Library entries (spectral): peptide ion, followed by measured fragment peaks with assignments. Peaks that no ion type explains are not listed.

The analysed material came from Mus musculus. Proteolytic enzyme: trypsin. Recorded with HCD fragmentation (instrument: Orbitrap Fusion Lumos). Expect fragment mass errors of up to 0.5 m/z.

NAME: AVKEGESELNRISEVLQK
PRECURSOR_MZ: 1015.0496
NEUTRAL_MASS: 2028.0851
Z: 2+
129.1:100 y1-H2O;147.2:40 y1;258.2:47 y2-NH3;275.2:41 y2;388.3:32 y3;428.3:33 b4;485.4:18 b5;487.4:23 y4;614.3:18 b6;616.4:19 y5;
703.5:25 y6;821.7:57 b15++;878.3:59 b16++;930.2:76 y16++;942.3:66 b17++;1602.0:17 y14;1642.1:19 b15
Confidence: 0.99

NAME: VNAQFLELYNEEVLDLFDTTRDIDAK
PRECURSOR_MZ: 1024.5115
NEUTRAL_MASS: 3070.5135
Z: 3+
129.1:35 y1-H2O;136.2:24 imm. Y;147.2:25 y1;186.2:26 a2;197.2:22 b2-NH3;200.2:42 y2-H2O;214.1:96 b2;218.2:69 y2;285.2:66 b3;333.3:29 y3;
396.2:20 b4-NH3;413.3:27 b4;446.4:25 y4;543.3:20 b5-NH3 or y5-H2O;811.5:18 y14++;876.2:15 y15++;919.5:30 y8;940.6:21 y16++;997.7:48 y17++;1034.5:23 y9;
1079.2:92 y18++;1135.8:60 y19++;1181.6:28 y10;1192.6:19 b10;1200.3:100 y20++;1256.8:85 y21++;1294.7:36 y11;1295.8:20 y11 M+1;1330.3:62 y22++;1409.7:25 y12;
1410.8:21 y12 M+1;1522.8:31 y13;1523.9:19 y13 M+1
Confidence: 0.99

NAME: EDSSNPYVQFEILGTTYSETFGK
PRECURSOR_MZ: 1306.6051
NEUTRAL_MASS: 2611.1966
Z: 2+
129.0:55 y1-H2O;136.1:46 imm. Y;204.1:38 y2;332.1:41 b3;351.3:31 y3;452.3:36 y4;515.2:30 b5-H2O;668.3:54 y6;831.4:33 y7;932.5:42 y8;
1033.5:32 y9;1090.6:100 y10;1091.6:48 y10 M+1;1203.6:74 y11;1204.7:40 y11 M+1;1391.7:36 b12-H2O;1445.7:42 y13;1446.8:40 y13 M+1;1592.9:48 y14;1721.0:28 y15;
1722.0:37 y15 M+1
Confidence: 0.99